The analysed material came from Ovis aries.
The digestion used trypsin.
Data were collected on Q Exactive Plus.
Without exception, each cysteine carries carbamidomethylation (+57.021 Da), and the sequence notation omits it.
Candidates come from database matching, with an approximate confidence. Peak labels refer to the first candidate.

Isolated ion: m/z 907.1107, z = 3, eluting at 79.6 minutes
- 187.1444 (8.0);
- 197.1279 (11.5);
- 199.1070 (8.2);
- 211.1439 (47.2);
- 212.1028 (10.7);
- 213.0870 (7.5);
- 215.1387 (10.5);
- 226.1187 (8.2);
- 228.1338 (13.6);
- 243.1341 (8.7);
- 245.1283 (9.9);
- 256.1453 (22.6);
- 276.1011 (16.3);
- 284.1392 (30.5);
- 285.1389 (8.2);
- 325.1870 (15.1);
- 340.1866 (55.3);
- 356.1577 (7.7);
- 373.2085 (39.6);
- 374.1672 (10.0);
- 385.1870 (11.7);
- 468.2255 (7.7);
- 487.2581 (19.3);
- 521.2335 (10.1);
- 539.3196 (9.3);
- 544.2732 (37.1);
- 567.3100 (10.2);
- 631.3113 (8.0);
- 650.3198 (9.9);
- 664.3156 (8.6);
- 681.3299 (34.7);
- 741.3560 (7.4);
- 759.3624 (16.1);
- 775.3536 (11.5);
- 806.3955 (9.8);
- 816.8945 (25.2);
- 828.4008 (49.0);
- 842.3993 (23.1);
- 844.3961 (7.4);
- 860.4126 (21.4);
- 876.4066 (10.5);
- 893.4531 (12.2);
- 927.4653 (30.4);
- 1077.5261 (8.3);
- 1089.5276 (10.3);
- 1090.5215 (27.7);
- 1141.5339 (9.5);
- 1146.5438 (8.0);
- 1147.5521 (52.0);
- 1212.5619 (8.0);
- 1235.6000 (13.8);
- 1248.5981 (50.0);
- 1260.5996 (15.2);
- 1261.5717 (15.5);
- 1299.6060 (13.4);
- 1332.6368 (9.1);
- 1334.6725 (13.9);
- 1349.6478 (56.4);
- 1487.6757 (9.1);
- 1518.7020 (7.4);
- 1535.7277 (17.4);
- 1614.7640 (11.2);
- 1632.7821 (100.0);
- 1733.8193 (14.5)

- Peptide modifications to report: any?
  None to report.

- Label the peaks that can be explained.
  1632.78 (y14) | 1349.65 (y12) | 340.19 (PLE internal) | 1147.55 (y10) | 1248.60 (y11) | 828.40 (y7) | 211.14 (IP internal) | 373.21 (y3) | 544.27 (y5) | 681.33 (y6) | 284.14 (PW internal) | 927.47 (y8) | 1090.52 (y9) | 816.89 (y14²⁺) | 256.15 (PW-CO internal) | 487.26 (PLEF internal) | 1535.73 (y13) | 759.36 (y13-H2O²⁺) | 325.19 (b4) | 1733.82 (y15) | 228.13 (b3) | 385.19 (TPW internal) | 1614.76 (y14-H2O) | 212.10 (NP internal) | 215.14 (LE-CO internal) | 567.31 (b6) | 374.17 (GSQT internal) | 1141.53 (y20²⁺) | 539.32 (a6) | 243.13 (LE internal) | 199.11 (TP internal) | 631.31 (PLEFGS internal) | 1518.70 (y13-NH3)

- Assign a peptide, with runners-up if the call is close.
  GGIPLEFGSQTPWTTGYVFHGNPEK [confident]

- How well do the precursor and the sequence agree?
  We calculate m/z 907.1099, so the error is +0.9 ppm.

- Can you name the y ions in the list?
  y3, y5, y6, y7, y8, y9, y10, y11, y12, y13, y14, y15 and y20.

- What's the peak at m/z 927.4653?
  It is y8 at m/z 927.4653: the last 8 residues (VFHGNPEK), charge 1+.

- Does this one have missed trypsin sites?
  Missed cleavages: none.